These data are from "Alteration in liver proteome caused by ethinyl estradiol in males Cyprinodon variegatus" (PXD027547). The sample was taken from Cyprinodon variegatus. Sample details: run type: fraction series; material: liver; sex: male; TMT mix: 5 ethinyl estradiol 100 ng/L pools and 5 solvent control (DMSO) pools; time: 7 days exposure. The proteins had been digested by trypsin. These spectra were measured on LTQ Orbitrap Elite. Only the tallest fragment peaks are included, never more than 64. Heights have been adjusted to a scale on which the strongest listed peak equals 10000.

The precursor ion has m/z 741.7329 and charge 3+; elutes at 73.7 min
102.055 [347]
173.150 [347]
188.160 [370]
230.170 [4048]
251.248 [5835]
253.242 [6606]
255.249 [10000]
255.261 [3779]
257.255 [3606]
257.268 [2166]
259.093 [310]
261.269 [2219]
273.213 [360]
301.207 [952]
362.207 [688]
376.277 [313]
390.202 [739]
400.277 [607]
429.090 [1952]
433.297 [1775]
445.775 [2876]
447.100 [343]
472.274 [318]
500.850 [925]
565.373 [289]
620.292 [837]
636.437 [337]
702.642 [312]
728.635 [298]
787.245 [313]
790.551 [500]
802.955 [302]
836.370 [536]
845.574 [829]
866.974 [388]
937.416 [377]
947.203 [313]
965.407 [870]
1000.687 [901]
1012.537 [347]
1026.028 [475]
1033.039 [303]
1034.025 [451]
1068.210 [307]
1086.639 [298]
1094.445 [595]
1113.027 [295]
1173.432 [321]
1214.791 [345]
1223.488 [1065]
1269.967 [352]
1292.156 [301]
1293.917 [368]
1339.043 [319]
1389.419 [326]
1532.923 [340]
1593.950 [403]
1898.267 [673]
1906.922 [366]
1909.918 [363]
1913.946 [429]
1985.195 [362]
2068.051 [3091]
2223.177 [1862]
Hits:
1) [TMT6plex]-C[Carbamidomethyl]TESEEEEPIK[TMT6plex]GK[TMT6plex], fairly high
Modified residues: a TMT 6/10/11-plex tag on the N-terminus, carbamidomethylation on C1, a TMT 6/10/11-plex tag on K11 and a TMT 6/10/11-plex tag on K13
Monoisotopic mass: 2222.1709 Da
Intensity explained: 23%
Cleavages seen: 10 of 12
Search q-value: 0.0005
Protein: Ubiquitin carboxyl-terminal hydrolase (A0A3Q2G4A6)
Protein's organism: Cyprinodon variegatus
Residues whose order the peaks leave open: S4-E5, P9-I10
Annotated peaks: 230.17 intact tag, 2223.18 prec, 433.30 y2, 1223.49 b8, 500.85 y5^2, 1000.69 y5, 965.41 b6, 620.29 b3, 390.20 b1, 362.21 a1, 1094.45 b7, 836.37 b5, 790.55 y3, 866.97 y11^2, 937.42 a6, 102.06 imm(E), 376.28 y1, 565.37 y6^2